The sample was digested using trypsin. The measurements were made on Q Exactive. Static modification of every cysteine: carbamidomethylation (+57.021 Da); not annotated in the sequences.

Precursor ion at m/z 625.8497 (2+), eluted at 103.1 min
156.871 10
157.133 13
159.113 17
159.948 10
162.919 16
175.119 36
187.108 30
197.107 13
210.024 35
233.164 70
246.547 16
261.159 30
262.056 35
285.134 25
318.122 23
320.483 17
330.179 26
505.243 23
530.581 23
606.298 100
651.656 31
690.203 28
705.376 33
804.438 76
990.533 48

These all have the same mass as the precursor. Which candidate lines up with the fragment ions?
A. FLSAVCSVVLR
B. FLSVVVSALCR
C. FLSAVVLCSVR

B, sequence FLSVVVSALCR.

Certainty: near certain
Assignments:
175.119  y1
606.298  y5
705.376  y6
804.438  y7
990.533  y9
261.159  b2
318.122  y2-NH3
330.179  b3-H2O
233.164  a2
159.113  internal-SV-CO
187.108  internal-SV